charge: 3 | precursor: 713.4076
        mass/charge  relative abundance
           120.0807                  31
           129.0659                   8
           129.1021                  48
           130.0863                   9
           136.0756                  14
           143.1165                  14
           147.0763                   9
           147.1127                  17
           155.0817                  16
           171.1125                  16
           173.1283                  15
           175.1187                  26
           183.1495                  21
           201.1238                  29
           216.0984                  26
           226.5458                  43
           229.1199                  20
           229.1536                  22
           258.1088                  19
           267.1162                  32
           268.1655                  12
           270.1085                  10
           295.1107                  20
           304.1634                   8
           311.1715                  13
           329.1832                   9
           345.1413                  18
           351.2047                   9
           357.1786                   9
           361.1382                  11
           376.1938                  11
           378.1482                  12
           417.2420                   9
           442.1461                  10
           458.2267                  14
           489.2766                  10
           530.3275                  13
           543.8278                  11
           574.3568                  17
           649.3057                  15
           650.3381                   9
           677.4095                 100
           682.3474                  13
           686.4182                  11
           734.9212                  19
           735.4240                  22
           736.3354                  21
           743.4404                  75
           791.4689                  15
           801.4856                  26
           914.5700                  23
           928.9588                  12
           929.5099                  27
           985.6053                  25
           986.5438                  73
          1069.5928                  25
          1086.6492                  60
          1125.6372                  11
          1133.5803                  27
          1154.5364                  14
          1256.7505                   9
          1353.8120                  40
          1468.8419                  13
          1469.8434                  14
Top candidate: LSQEVIDPGITALNLGKIEK
Estimated confidence: 0.99
Elemental formula: C95H164N24O31; Monoisotopic mass: 2137.1994 Da; Explained intensity: 44%; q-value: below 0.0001; Protein: ABC-type dipeptide transport system, periplasmic component (Ferpe_1462, H9UDD8); Location: 186-205; Protein's organism: Fervidobacterium pennivorans; Residues whose order the peaks leave open: L1-S2, G9-I10, N14-L15, G16-E19
Marked peaks:
129.1021	y_1-H2O
130.0863	y_1-NH3
147.1127	y_1
173.1283	a_2
201.1238	b_2
268.1655	internal PGI
270.1085	internal DPG
311.1715	b_3-H2O
329.1832	b_3
345.1413	internal SQE
357.1786	internal QEV
458.2267	b_4
543.8278	y_10^2
574.3568	y_5
677.4095	y_13^2
734.9212	y_14^2
735.4240	y_14^2 isotope
791.4689	y_15^2
801.4856	y_7
914.5700	y_8
985.6053	y_9
1086.6492	y_10
1256.7505	y_12
1353.8120	y_13
1468.8419	y_14
1469.8434	y_14 isotope

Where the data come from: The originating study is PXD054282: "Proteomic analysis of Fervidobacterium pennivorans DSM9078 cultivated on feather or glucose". Sampled organism(s): Fervidobacterium pennivorans DSM 9078. Conditions of this sample: strain: DSM 9078; genome: CP003260. The sample was digested using trypsin. Tandem mass spectra were obtained on Orbitrap Exploris 480.